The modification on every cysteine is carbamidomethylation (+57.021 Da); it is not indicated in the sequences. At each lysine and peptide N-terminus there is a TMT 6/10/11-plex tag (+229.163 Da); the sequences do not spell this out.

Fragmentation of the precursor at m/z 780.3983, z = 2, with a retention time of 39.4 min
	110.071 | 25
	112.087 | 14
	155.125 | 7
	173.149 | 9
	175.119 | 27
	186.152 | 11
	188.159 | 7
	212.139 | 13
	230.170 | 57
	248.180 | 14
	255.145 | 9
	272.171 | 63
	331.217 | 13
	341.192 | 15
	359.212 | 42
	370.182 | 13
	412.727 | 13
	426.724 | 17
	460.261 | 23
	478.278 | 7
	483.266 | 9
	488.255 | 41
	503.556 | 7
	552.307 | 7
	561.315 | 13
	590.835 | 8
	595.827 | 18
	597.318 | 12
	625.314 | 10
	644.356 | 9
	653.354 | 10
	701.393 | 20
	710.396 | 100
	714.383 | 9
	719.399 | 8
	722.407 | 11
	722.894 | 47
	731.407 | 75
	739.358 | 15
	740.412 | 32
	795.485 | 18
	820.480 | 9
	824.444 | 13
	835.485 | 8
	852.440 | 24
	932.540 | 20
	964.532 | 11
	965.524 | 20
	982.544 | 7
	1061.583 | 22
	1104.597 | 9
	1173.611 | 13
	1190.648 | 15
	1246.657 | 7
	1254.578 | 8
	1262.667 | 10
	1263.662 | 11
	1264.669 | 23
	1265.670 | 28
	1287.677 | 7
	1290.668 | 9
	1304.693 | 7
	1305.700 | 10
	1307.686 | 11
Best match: EEHGGLIRS(+79.97)PR
Assignment confidence: almost certain
Mods: phosphorylation on S9; Molecular formula: C60[13C]4H108N20[15N]O22P; Precursor mass error: +0.0 ppm; Explained intensity: 52%; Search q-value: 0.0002; Observed mass: 1558.782 Da; Order not shown by the fragments: none
Labelled peaks:
	110.071 | 25 (Imm-H)
	112.087 | 14 (Imm-R-NH3)
	155.125 | 7 (unassigned)
	173.149 | 9 (unassigned)
	175.119 | 27 (y1)
	186.152 | 11 (unassigned)
	188.159 | 7 (unassigned)
	212.139 | 13 (unassigned)
	230.170 | 57 (whole tag)
	248.180 | 14 (unassigned)
	255.145 | 9 (y2-NH3)
	272.171 | 63 (y2)
	331.217 | 13 (a1)
	341.192 | 15 (y3-H3PO4)
	359.212 | 42 (b1)
	370.182 | 13 (b5²⁺)
	412.727 | 13 (unassigned)
	426.724 | 17 (b6²⁺)
	460.261 | 23 (a2)
	478.278 | 7 (unassigned)
	483.266 | 9 (b7²⁺)
	488.255 | 41 (b2)
	503.556 | 7 (unassigned)
	552.307 | 7 (b8-H2O²⁺)
	561.315 | 13 (b8²⁺)
	590.835 | 8 (unassigned)
	595.827 | 18 (b9-H3PO4²⁺)
	597.318 | 12 (a3)
	625.314 | 10 (b3)
	644.356 | 9 (b10-H3PO4²⁺)
	653.354 | 10 (unassigned)
	701.393 | 20 (unassigned)
	710.396 | 100 (unassigned)
	714.383 | 9 (unassigned)
	719.399 | 8 (unassigned)
	722.407 | 11 (unassigned)
	722.894 | 47 (unassigned)
	731.407 | 75 (p-H3PO4²⁺)
	739.358 | 15 (b5)
	740.412 | 32 (unassigned)
	795.485 | 18 (unassigned)
	820.480 | 9 (unassigned)
	824.444 | 13 (a6)
	835.485 | 8 (unassigned)
	852.440 | 24 (b6)
	932.540 | 20 (unassigned)
	964.532 | 11 (unassigned)
	965.524 | 20 (b7)
	982.544 | 7 (unassigned)
	1061.583 | 22 (unassigned)
	1104.597 | 9 (b8-NH3)
	1173.611 | 13 (unassigned)
	1190.648 | 15 (b9-H3PO4)
	1246.657 | 7 (unassigned)
	1254.578 | 8 (unassigned)
	1262.667 | 10 (unassigned)
	1263.662 | 11 (unassigned)
	1264.669 | 23 (unassigned)
	1265.670 | 28 (unassigned)
	1287.677 | 7 (unassigned)
	1290.668 | 9 (unassigned)
	1304.693 | 7 (unassigned)
	1305.700 | 10 (unassigned)
	1307.686 | 11 (unassigned)

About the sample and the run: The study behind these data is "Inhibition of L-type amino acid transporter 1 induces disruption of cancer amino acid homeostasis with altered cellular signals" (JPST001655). Source organism: Homo sapiens. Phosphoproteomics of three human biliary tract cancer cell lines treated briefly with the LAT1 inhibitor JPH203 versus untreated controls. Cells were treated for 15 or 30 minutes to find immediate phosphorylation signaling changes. Experimental condition: material: biliary tract cancer cells; strain: KKU-100; time: 15 min; extract: Fe(III)-IMAC phosphopeptide enrichment. Protease used: trypsin. The instrument in this experiment was Q Exactive.